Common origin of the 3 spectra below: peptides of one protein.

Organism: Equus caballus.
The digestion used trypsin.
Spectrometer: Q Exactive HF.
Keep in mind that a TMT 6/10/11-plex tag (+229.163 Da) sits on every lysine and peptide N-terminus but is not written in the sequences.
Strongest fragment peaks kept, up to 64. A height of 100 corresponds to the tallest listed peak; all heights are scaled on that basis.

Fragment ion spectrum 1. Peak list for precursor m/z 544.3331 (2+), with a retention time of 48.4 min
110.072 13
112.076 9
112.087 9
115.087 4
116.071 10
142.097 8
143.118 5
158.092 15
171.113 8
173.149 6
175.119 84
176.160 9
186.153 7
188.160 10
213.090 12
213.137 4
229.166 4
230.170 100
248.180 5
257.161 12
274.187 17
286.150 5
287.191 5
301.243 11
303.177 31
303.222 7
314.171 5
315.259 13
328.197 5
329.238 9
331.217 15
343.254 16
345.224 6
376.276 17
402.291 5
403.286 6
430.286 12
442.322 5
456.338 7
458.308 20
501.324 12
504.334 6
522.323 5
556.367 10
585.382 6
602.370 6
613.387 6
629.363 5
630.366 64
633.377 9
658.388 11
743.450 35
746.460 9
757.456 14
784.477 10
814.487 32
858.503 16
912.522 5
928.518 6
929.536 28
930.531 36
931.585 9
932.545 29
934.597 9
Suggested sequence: TVAELAVR
Assignment confidence: secure
Peaks accounted for:
230.17 tag ion
175.12 y1
630.37 b4
743.45 b5
814.49 b6
458.31 y4
274.19 y2
158.09 y1-17
331.22 b1
757.46 y7
257.16 y2-17
430.29 b2
501.32 b3
658.39 y6
112.09 immonium R-17
303.22 a1
602.37 a4
345.22 y3
328.20 y3-17
314.17 int. AEL
402.29 a2

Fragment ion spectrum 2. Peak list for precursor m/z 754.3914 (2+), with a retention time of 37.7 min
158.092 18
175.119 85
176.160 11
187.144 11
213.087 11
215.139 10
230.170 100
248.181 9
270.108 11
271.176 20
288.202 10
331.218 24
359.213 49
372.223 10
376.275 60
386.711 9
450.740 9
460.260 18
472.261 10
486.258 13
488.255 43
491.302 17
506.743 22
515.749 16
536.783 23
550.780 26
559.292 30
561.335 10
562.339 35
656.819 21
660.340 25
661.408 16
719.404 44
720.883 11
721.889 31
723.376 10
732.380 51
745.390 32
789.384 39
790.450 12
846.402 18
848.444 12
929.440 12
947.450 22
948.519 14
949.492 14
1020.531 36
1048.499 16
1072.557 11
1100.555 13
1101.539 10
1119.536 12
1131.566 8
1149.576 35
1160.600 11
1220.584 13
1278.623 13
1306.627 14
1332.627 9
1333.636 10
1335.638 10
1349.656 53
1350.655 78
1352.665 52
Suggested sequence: EEATEGTTATLR
Assignment confidence: secure
Peaks accounted for:
230.17 tag ion
175.12 y1
359.21 b1
719.40 y7
488.26 b2
789.38 b5
1020.53 y10
1149.58 y11
745.39 p-18(2+)
559.29 b3
660.34 b4
331.22 a1
947.45 b7
271.18 y2-17
460.26 a2
158.09 y1-17
846.40 b6
1048.50 b8
949.49 y9
1220.58 b10
848.44 y8
929.44 b7-18
1119.54 b9
187.14 int. TL-28
215.14 int. TL
288.20 y2
561.34 y5
372.22 y3-17
1131.57 y11-18
Probably mixed in: QREEQAEPDGTEVADK/3 at m/z 754.05, with y1 376.28, y2 491.30, y3 562.34, y4 661.41, y5 790.45, y7 948.52, b7 1100.56, y9 1160.60

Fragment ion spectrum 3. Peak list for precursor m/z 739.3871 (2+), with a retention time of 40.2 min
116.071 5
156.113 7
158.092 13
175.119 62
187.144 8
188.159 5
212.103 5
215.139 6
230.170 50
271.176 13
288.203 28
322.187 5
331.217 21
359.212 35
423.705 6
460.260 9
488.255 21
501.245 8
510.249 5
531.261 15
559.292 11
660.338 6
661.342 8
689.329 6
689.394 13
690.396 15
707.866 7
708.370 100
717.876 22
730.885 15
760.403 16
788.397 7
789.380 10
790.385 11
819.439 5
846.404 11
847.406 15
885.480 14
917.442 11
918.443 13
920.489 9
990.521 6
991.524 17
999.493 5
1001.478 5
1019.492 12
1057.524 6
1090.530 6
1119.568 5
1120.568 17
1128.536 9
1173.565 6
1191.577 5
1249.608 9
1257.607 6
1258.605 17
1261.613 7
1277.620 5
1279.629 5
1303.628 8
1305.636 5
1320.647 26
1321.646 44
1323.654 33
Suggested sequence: EEATEGATATLR
Assignment confidence: secure
Peaks accounted for:
175.12 y1
230.17 tag ion
359.21 b1
288.20 y2
488.26 b2
331.22 a1
689.39 y7
271.18 y2-17
918.44 b7 iso1
158.09 y1-17
917.44 b7
559.29 b3
846.40 b6
789.38 b5
460.26 a2
660.34 b4
990.52 y10
1119.57 y11

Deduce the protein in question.
Obscurin (OBSCN, A0A9L0SKN7).